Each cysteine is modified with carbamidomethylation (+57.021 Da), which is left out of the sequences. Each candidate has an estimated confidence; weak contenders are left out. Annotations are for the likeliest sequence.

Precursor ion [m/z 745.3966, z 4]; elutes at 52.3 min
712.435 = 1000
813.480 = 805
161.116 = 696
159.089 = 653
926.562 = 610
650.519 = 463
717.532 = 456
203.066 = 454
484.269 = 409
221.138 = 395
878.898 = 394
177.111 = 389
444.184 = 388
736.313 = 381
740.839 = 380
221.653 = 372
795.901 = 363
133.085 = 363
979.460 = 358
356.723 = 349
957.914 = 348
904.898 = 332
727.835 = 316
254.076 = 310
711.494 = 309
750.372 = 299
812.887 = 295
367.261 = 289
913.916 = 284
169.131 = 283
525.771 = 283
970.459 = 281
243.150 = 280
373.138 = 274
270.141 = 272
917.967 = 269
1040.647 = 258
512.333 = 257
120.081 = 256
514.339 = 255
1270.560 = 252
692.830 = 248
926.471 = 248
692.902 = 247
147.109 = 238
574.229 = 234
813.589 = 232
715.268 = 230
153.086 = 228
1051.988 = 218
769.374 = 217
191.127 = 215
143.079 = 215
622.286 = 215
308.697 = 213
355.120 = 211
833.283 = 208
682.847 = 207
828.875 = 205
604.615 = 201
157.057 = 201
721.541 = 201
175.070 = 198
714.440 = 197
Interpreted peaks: 712.435 y_7, 356.723 y_7^2+, 813.480 y_8 +T, 926.562 y_9 +I, 203.066 b_2 +DS, 1270.560 b_11, 913.916 b_16^2+, 970.459 b_17^2+ +L, 373.138 b_4-18, 904.898 b_16-18^2+, 175.070 a_2, 444.184 WGEA internal, 159.089 W immonium
Shortlist: {"DSSTWTVDHQLLWGEALLITPVLQAGK": 0.90}
Mods: none | Formula: C136H212N34O41 | Mass error: +0.8 ppm | Bonds covered: 7 of 26 | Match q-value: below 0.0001 | Source protein: Lysosomal alpha-glucosidase (GAA, P10253) | Residues: 734-760 | Taxon: Homo sapiens | Precursor neutral mass: 2977.557 Da | Order not fixed by the main ion series: D1-S2, S3-L11, L12-A16, P21-K27

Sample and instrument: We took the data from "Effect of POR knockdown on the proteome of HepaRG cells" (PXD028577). The sample is from Homo sapiens. Conditions of this sample: strain: HepaRG; material: differentiated HepaRG cells. Enzymatic digestion was performed using trypsin. The instrument in this experiment was 6550 iFunnel Q-TOF LC/MS.